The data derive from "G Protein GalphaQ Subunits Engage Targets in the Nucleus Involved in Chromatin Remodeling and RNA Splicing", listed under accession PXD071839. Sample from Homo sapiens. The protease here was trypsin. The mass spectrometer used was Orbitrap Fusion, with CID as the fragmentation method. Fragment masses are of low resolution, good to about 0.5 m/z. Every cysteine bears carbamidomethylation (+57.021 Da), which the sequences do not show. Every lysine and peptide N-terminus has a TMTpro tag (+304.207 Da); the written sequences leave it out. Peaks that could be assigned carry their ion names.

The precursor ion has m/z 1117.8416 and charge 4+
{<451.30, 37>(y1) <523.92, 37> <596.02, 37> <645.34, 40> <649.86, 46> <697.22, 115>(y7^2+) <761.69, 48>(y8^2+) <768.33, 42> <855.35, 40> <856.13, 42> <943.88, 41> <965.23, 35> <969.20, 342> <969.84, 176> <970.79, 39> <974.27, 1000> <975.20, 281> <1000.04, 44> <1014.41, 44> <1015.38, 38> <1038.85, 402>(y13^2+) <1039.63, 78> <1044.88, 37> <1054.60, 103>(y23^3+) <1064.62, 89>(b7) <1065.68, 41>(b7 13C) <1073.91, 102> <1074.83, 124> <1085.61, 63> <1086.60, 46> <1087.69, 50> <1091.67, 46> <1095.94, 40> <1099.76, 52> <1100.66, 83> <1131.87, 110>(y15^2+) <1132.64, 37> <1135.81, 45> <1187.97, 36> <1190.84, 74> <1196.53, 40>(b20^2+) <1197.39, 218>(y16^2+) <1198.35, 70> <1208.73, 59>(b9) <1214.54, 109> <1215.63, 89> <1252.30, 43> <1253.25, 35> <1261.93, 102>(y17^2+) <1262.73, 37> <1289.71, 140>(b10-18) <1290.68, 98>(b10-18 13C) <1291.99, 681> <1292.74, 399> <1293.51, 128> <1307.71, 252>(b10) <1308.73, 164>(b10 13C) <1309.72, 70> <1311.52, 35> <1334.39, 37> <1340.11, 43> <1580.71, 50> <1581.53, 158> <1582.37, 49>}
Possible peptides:
1. TEVEETAGSVPAEELVEMDAEPQEAEPAKELVK selected as M+1 [more likely than not]
2. TEVEETAGSVPAEELVEMDAEPQ[+0.9840]EAEPAKELVK [less likely]
Either deamidation, or the instrument picked a heavier isotope.
Protein match: A-kinase anchor protein 12 (AKAP12, Q02952)